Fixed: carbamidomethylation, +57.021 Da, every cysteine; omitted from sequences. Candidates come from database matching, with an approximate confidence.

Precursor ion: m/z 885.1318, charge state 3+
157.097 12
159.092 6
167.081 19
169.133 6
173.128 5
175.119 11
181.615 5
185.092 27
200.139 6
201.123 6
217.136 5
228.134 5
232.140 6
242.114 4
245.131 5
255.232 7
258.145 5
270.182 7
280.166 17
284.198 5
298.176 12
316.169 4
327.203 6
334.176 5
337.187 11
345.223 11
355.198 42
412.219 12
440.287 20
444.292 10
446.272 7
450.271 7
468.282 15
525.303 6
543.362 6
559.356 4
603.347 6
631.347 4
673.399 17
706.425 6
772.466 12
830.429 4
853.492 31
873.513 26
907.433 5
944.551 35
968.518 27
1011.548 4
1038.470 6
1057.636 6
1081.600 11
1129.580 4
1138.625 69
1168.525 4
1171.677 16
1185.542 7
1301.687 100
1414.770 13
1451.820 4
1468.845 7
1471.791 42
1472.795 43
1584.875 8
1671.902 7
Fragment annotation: y1+ 175.119, a2+ 217.136, b2+ 245.131, internal-PSI-H2O 280.166, internal-PSI 298.176, b3+ 316.169, internal-VNI 327.203, internal-PSIN 412.219, y4+ 446.272, internal-PSINL 525.303, y5+ 559.356, y6+ 673.399, y7+ 772.466, y8+ 873.513, b8+ 907.433, y9+ 944.551, b9+ 1038.470, y10+ 1057.636, b10-NH3+ 1168.525, y11+ 1171.677, b10+ 1185.542, y14-NH3+ 1451.820, y14+ 1468.845
ID: LMATTFQNMFPSINLATVNIGTIR
Estimated probability: 99%
Error: -1.2 ppm | Backbone bonds with an ion: 14 of 23 | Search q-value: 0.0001 | Protein: Protein Peter pan (ppan, Q9VDE5) | Location: 154-177 | Protein's organism: Drosophila melanogaster | Order not shown by the fragments: L1-M2, T4-N8, P11-I13, G21-I23

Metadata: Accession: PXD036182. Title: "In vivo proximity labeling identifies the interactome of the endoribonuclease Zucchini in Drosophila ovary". Material from Drosophila melanogaster was analysed. Sample conditions: material: ovary; genotype: transgenic Zucchini-TurboID; treatment: bait: Zucchini-TurboID; extract: streptavidin-enriched biotinylated peptides. enzyme=trypsin. Tandem mass spectra were obtained on Orbitrap Eclipse by means of HCD fragmentation.